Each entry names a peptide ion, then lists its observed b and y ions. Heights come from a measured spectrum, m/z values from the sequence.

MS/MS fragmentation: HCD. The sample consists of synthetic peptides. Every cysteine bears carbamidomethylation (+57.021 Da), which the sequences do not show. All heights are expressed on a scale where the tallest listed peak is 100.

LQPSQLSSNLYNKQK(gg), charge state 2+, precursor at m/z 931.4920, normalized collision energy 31
242.150 33 b2
261.156 18 y1
339.203 7 b3
389.214 11 y2
426.235 15 b4
517.309 15 y3
554.293 2 b5
631.352 16 y4
667.377 3 b6
718.878 2 y11++
754.409 2 b7
762.394 3 y12++
794.416 20 y5
810.921 100 y13++
874.950 2 y14++
907.500 10 y6
1021.543 8 y7
1068.568 2 b10
1108.575 14 y8
1195.607 29 y9
1308.691 11 y10
1523.781 3 y12
1620.834 27 y13

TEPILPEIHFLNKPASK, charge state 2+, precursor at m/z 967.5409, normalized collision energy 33
147.113 2 y1
231.098 32 b2
234.145 9 y2
305.182 2 y3
328.150 36 b3
402.235 51 y4
441.234 39 b4
521.296 4 y9++
530.330 9 y5
554.318 20 b5
577.838 7 y10++
644.373 18 y6
690.885 72 y12++
747.427 27 y13++
757.457 22 y7
852.496 63 y15++
904.525 26 y8
1041.584 32 y9
1154.668 11 y10
1177.625 4 b10
1380.763 100 y12
1493.848 12 y13

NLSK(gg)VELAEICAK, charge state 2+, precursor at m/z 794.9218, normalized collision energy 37
147.113 18 y1
218.150 24 y2
228.134 40 b2
315.166 9 b3
378.181 100 y3
491.265 52 y4
620.307 26 y5
656.373 3 b5
686.350 2 b11++
691.344 43 y6
785.415 3 b6
804.428 33 y7
933.471 55 y8
1032.539 43 y9
1098.579 2 b9
1274.677 8 y10
1361.709 7 y11

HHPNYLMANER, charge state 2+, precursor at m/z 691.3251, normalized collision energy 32
175.119 4 y1
275.125 57 b2
489.242 2 y4
554.266 3 y9++
620.282 2 y5
622.796 15 y10++
733.366 4 y6
896.429 4 y7
1010.472 4 y8
1107.525 100 y9

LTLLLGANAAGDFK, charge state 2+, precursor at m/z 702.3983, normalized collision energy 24
147.113 2 y1
215.139 11 b2
294.181 6 y2
328.223 26 b3
409.208 2 y3
441.307 42 b4
466.230 7 y4
482.248 4 y10++
537.267 6 y5
538.790 4 y11++
554.391 16 b5
595.332 10 y12++
608.304 4 y6
611.413 3 b6
645.856 2 y13++
682.450 2 b7
722.347 10 y7
793.384 13 y8
850.405 100 y9
867.530 2 b9
938.567 1 b10
963.489 50 y10
1076.573 16 y11
1189.658 7 y12

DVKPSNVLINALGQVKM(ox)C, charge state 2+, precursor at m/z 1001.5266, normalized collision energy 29
179.048 5 y1
215.103 7 b2
326.084 73 y2
343.198 15 b3
440.250 10 b4
454.179 100 y3
483.785 1 b9++
527.282 8 b5
540.806 3 b10++
553.247 37 y4
576.325 11 b11++
632.867 3 b12++
641.325 8 b6
661.377 2 b13++
681.306 9 y5
725.407 5 b14++
738.327 63 y6
740.394 32 b7
774.941 9 b15++
830.431 63 y15++
838.988 2 b16++
851.411 27 y7
853.478 21 b8
894.479 69 y16++
912.506 31 b17++
922.448 22 y8
944.013 48 y17++
966.562 31 b9
1036.491 56 y9
1080.605 11 b10
1149.575 31 y10
1151.642 15 b11
1262.660 35 y11
1264.726 20 b12
1321.747 6 b13
1361.728 9 y12
1449.806 15 b14
1475.771 3 y13
1548.874 21 b15
1562.803 6 y14
1659.856 80 y15
1676.969 10 b16